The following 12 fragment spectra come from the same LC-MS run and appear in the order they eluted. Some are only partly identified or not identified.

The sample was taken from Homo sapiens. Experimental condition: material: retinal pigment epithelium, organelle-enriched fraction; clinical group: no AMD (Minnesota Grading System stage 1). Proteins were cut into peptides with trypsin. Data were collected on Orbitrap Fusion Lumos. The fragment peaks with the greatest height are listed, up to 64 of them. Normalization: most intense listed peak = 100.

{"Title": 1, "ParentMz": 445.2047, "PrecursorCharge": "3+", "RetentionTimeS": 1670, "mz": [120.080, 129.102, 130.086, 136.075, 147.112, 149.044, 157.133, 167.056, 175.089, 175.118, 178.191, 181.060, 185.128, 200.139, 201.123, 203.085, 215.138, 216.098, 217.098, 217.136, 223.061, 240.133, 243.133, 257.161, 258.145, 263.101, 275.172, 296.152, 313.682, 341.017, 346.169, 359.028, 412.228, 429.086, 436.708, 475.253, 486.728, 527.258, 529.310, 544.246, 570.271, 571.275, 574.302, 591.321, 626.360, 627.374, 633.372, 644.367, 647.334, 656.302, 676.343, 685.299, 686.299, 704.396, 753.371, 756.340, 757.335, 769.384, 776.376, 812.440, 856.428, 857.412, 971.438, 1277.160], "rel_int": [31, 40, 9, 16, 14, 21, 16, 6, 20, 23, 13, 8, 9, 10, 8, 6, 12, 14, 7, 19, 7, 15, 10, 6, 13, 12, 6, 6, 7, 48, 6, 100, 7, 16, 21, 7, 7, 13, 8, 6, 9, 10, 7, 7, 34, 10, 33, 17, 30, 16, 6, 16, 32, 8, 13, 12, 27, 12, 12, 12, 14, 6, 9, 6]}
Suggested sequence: SQFDSLEDHQK - 99%
Mods: none | Chemical formula: C56H84N16O22 | Species: Homo sapiens
Peaks accounted for: 147.112 [y1]; 275.172 [y2]; 412.228 [y3]; 527.258 [y4]; 656.302 [y5]; 769.384 [y6]; 856.428 [y7]; 971.438 [y8]; 216.098 [b2]; 129.102 [y1-H2O]; 130.086 [y1-NH3]; 257.161 [y2-H2O]; 258.145 [y2-NH3]; 120.080 [F immonium]

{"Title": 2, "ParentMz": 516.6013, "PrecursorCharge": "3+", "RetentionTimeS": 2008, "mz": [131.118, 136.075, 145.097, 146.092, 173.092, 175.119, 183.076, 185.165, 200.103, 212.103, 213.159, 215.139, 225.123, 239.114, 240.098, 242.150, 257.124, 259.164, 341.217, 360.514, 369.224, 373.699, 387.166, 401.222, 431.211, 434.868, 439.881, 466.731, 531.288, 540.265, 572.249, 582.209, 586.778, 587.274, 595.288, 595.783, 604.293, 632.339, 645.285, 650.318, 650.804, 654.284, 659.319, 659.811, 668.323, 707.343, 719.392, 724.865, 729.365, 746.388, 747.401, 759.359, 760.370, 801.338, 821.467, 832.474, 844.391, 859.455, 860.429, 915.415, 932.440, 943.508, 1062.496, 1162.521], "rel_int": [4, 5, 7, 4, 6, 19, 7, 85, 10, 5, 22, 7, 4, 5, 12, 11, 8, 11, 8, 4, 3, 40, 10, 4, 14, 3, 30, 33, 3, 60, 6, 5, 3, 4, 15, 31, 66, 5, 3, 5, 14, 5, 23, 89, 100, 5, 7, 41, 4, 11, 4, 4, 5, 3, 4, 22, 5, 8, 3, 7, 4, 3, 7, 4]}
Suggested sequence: VLETEGSQESTVIR - 70% or something unlisted - 30%
Peaks accounted for: 175.119 [y1]; 668.323 [y12^2+]; 724.865 [y13^2+]; 213.159 [b2]; 595.288 [y11-NH3^2+]; 659.319 [y12-H2O^2+]; 659.811 [y12-NH3^2+]; 185.165 [a2]

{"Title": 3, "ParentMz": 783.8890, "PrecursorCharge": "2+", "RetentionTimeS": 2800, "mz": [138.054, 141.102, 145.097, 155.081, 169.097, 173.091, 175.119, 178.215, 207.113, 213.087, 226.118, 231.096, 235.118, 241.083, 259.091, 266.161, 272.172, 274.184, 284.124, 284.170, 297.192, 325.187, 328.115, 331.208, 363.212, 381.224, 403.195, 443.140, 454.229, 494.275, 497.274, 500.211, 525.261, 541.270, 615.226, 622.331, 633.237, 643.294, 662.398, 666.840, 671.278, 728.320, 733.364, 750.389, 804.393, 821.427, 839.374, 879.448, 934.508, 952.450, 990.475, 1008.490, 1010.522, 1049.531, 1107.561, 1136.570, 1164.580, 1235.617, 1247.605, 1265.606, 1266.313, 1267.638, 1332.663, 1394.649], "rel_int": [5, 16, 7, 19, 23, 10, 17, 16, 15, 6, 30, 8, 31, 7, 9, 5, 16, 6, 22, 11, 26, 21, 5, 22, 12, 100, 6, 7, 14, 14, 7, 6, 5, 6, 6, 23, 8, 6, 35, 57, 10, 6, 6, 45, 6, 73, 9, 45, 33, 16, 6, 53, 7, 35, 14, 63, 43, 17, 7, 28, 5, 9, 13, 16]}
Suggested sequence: FSPAGVEGC[Carbamidomethyl]PALPHK - 99%
Mods: carbamidomethylation on C9 | Chemical formula: C70H107N19O20S | Species: Homo sapiens
Peaks accounted for: 284.170 [y2]; 381.224 [y3]; 662.398 [y6]; 879.448 [y8]; 1008.490 [y9]; 1107.561 [y10]; 1164.580 [y11]; 1235.617 [y12]; 1332.663 [y13]; 666.840 [y13^2+]; 403.195 [b4]; 266.161 [y2-H2O]; 363.212 [y3-H2O]; 990.475 [y9-H2O]; 541.270 [b6-H2O]; 1265.606 [b13-H2O]; 207.113 [a2]; 226.118 [internal-PAG]; 325.187 [internal-PAGV]; 454.229 [internal-PAGVE]

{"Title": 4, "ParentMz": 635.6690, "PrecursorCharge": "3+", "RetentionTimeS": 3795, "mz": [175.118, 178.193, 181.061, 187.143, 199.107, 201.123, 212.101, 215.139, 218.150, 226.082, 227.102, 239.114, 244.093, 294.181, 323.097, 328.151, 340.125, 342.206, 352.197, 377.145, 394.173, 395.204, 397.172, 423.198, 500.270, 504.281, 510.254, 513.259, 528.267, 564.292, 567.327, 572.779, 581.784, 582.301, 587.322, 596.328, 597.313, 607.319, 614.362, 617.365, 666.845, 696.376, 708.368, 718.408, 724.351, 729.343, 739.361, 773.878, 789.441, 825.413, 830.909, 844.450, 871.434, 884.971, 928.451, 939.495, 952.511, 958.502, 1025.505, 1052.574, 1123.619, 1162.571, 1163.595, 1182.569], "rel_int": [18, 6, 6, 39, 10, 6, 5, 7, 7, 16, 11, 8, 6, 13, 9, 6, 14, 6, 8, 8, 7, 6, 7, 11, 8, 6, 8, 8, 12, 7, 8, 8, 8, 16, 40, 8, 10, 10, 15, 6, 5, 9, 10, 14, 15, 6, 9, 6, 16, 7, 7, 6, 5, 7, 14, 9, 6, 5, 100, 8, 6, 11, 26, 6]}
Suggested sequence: TLPETSLPNYATNLKDK - 90%
Mods: none | Chemical formula: C84H137N21O29 | Species: Homo sapiens
Peaks accounted for: 617.365 [y5]; 718.408 [y6]; 789.441 [y7]; 952.511 [y8]; 1163.595 [y10]; 582.301 [y10^2+]; 564.292 [y15^3+]; 215.139 [b2]; 294.181 [b3-H2O]; 871.434 [b16-NH3^2+]; 187.143 [a2]; 328.151 [internal-PET]; 528.267 [internal-PETSL]

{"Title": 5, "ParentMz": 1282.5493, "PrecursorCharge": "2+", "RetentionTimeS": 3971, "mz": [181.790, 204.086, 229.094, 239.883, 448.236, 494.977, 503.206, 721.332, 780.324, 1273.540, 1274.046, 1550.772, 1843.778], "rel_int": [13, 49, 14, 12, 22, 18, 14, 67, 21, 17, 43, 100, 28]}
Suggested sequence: RGC[Carbamidomethyl]EPSC[Carbamidomethyl]LTYGQTFADGTDLC[Carbamidomethyl]R - 60% or something unlisted - 40%
Peaks accounted for: 448.236 [y3]; 721.332 [y6]; 503.206 [b4]; 1843.778 [b16]; 1273.540 [prec-H2O^2+]; 1274.046 [prec-NH3^2+]

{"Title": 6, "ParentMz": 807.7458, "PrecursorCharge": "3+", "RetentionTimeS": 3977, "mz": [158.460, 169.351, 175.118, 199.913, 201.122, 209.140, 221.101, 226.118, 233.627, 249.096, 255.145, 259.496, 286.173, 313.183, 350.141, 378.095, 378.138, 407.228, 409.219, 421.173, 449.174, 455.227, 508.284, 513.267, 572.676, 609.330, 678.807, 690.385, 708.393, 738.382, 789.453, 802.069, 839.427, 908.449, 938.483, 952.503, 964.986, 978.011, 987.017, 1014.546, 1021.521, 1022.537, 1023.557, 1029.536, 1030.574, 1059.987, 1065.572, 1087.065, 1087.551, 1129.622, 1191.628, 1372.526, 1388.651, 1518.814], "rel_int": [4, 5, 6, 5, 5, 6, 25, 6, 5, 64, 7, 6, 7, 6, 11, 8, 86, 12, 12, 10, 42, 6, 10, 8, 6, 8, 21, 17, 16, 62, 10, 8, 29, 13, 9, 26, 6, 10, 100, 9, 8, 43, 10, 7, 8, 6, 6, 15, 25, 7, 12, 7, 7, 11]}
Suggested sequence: [Gln->pyro-Glu]-QHEAPSNRPLNELLTPQGPSPR - 90%
Mods: cyclisation to pyroglutamate on the N-terminus | Chemical formula: C104H165N33O34 | Species: Homo sapiens
Peaks accounted for: 175.118 [y1]; 513.267 [y5]; 738.382 [y7]; 839.427 [y8]; 952.503 [y9]; 1518.814 [y14]; 938.483 [y17^2+]; 987.017 [y18^2+]; 1022.537 [y19^2+]; 1087.065 [y20^2+]; 249.096 [b2]; 378.138 [b3]; 449.174 [b4]; 678.807 [b12^2+]; 255.145 [y2-NH3]; 978.011 [y18-H2O^2+]; 221.101 [a2]; 350.141 [a3]; 802.069 [prec-NH3^3+]; 226.118 [internal-PQ]

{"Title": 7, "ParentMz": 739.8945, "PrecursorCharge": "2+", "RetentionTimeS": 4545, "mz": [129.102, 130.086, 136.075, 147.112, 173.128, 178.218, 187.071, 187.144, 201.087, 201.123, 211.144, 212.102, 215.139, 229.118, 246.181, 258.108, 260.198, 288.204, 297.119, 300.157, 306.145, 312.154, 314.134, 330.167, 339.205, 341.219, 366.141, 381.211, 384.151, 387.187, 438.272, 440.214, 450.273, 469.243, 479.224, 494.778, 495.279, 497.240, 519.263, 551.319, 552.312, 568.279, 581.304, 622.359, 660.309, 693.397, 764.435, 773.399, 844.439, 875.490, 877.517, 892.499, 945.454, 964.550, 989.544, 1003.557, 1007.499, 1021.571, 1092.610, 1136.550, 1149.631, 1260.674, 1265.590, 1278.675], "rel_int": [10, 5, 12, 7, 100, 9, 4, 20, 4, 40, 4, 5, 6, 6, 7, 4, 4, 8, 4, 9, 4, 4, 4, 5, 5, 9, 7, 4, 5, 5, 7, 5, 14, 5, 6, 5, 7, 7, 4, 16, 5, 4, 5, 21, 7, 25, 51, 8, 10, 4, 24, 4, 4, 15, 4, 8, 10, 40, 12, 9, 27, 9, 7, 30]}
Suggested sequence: TVEGAGSIAAATGFVK - 99%
Mods: none | Chemical formula: C65H107N17O22 | Species: Homo sapiens
Peaks accounted for: 147.112 [y1]; 246.181 [y2]; 450.273 [y4]; 551.319 [y5]; 622.359 [y6]; 693.397 [y7]; 764.435 [y8]; 877.517 [y9]; 964.550 [y10]; 1021.571 [y11]; 1092.610 [y12]; 1149.631 [y13]; 1278.675 [y14]; 201.123 [b2]; 330.167 [b3]; 387.187 [b4]; 129.102 [y1-H2O]; 130.086 [y1-NH3]; 1003.557 [y11-H2O]; 1260.674 [y14-H2O]; 312.154 [b3-H2O]; 440.214 [b5-H2O]; 497.240 [b6-H2O]; 173.128 [a2]; 187.071 [internal-EG]; 229.118 [internal-VE]; 258.108 [internal-EGA]; 306.145 [internal-TGF]
Probable co-eluting peptide: TIEEYAIC[Carbamidomethyl]PDLR [z=2] - 215.139 [b2]; 288.204 [y2]; 773.399 [y6]; 844.439 [y7]; 1007.499 [y8]; 1136.550 [y9]; 1265.590 [y10]

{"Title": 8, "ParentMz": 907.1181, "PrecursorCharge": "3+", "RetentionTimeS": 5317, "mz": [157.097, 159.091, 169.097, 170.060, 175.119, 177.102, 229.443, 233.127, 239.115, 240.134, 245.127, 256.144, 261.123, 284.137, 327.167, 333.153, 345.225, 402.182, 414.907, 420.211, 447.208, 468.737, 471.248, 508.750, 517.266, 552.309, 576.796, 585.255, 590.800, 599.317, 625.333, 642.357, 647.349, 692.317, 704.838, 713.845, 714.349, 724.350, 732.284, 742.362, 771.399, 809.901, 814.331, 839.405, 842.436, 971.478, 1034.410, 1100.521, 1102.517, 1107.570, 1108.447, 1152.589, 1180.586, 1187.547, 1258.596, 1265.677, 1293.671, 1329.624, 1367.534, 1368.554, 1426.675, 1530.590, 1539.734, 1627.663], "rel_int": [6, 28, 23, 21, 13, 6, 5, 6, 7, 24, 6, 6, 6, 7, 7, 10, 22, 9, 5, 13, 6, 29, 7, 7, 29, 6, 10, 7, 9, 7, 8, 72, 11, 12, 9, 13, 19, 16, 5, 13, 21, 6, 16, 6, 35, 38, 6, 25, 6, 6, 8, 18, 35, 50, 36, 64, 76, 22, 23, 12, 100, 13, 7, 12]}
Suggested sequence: WQRPSSPPPFLPAASEEAEPAEGLR - 99%
Mods: none | Chemical formula: C122H183N33O38 | Species: Homo sapiens
Peaks accounted for: 175.119 [y1]; 345.225 [y3]; 642.357 [y6]; 771.399 [y7]; 842.436 [y8]; 971.478 [y9]; 1100.521 [y10]; 1187.547 [y11]; 1258.596 [y12]; 1329.624 [y13]; 1426.675 [y14]; 713.845 [y14^2+]; 471.248 [b3]; 742.362 [b6]; 839.405 [b7]; 420.211 [b7^2+]; 468.737 [b8^2+]; 517.266 [b9^2+]; 1180.586 [b10]; 590.800 [b10^2+]; 1293.671 [b11]; 647.349 [b11^2+]; 625.333 [y6-NH3]; 704.838 [y14-H2O^2+]; 724.350 [b6-H2O]; 508.750 [b9-NH3^2+]; 1152.589 [a10]; 1265.677 [a11]; 169.097 [internal-PA]; 240.134 [internal-PAA]; 245.127 [internal-PF]; 327.167 [internal-PAAS]; 585.255 [internal-PAASEE]; 159.091 [W immonium]; 714.349 [y14^2+ isotope]

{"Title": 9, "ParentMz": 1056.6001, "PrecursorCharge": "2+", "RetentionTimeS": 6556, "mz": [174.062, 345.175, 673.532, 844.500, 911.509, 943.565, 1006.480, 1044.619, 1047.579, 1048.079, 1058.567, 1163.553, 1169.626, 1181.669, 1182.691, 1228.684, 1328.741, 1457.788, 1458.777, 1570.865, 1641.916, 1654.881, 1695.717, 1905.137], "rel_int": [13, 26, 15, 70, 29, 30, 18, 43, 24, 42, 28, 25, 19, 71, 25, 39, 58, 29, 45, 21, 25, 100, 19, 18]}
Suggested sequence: KTLQALEFHTVPFQLLAR - 90%
Mods: none | Chemical formula: C99H158N26O25 | Species: Homo sapiens
Peaks accounted for: 844.500 [y7]; 943.565 [y8]; 1044.619 [y9]; 1181.669 [y10]; 1328.741 [y11]; 1457.788 [y12]; 1570.865 [y13]; 1641.916 [y14]; 1169.626 [b10]; 1047.579 [prec-H2O^2+]; 1048.079 [prec-NH3^2+]

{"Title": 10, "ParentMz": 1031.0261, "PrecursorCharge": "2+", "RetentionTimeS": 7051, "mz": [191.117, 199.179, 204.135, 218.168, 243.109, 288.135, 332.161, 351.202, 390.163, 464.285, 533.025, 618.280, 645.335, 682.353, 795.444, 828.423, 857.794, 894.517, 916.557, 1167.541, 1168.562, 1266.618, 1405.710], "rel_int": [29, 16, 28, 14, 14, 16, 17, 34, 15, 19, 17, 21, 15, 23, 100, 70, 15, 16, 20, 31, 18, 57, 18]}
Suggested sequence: ILSENVDC[Carbamidomethyl]HVVPFSLFGK - 90%
Mods: carbamidomethylation on C8 | Chemical formula: C94H145N23O27S | Species: Homo sapiens
Peaks accounted for: 204.135 [y2]; 351.202 [y3]; 464.285 [y4]; 795.444 [y7]; 894.517 [y8]; 1405.710 [y12]; 1167.541 [b10]; 1266.618 [b11]; 199.179 [a2]; 332.161 [internal-PFS]

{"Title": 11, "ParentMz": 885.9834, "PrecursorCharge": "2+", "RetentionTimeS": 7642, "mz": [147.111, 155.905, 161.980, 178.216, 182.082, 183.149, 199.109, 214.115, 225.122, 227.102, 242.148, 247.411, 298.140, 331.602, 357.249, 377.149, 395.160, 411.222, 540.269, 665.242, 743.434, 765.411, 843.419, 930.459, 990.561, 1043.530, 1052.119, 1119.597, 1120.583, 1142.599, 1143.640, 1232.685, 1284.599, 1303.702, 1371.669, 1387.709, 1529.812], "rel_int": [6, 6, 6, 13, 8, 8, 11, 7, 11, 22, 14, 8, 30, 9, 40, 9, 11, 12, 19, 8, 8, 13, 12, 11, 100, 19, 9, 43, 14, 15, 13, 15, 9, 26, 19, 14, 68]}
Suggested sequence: LQPEALEPIYSLELR - 90%
Mods: none | Chemical formula: C81H131N19O25 | Species: Homo sapiens
Peaks accounted for: 990.561 [y8]; 1119.597 [y9]; 1232.685 [y10]; 1529.812 [y13]; 765.411 [y13^2+]; 242.148 [b2]; 225.122 [b2-NH3]; 227.102 [internal-PE]; 298.140 [internal-PEA]; 411.222 [internal-PEAL]

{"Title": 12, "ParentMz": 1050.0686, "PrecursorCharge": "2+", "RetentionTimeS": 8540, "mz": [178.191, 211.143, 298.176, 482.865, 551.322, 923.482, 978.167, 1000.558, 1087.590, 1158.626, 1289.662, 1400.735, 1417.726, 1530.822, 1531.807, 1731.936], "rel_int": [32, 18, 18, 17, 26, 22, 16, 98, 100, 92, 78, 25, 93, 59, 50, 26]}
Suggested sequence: ASPLSLLQMASPSGLC[Carbamidomethyl]VLVR - 90%
Mods: carbamidomethylation on C16 | Chemical formula: C91H159N25O27S2 | Species: Homo sapiens
Peaks accounted for: 1000.558 [y9]; 1087.590 [y10]; 1158.626 [y11]; 1289.662 [y12]; 1417.726 [y13]; 1530.822 [y14]; 551.322 [b6-H2O]; 211.143 [internal-PL]; 298.176 [internal-SPL]